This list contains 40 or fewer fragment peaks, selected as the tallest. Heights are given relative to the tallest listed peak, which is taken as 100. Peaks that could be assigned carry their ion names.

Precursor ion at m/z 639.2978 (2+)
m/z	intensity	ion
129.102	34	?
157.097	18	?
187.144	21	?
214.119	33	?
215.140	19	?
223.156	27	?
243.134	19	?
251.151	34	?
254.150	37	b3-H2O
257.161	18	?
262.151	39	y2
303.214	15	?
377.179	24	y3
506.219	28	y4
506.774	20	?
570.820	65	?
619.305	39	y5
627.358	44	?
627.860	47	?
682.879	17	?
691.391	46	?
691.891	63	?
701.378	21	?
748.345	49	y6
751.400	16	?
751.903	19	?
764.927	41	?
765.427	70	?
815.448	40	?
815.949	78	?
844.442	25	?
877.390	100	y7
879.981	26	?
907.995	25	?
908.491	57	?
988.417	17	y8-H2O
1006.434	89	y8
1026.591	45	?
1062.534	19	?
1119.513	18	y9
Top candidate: ASLEEELEDSR (0.99)
Elemental formula: C51H84N14O24
Theoretical neutral mass: 1276.5783 Da
Mass error: +2.2 ppm
Share of listed intensity explained: 30%
Cleavages seen: 8 of 10
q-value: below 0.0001
Protein match: oxoglutarate dehydrogenase (succinyl-transferring) (Celly_1820, F0RC09)
Location: 492-502
Precursor neutral mass: 1276.581 Da
Order taken from the database: A1-S2, S10-R11

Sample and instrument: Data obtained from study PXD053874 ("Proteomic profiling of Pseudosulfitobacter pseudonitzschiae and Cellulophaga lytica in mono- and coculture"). Species listed for the study: Cellulophaga lytica and Pseudosulfitobacter pseudonitzschiae. Recorded for this sample: material: cells from agar colonies; medium: RMAR agar (1.2% agar). enzyme=trypsin. Spectra were acquired by HCD fragmentation; the instrument was Orbitrap Exploris 480.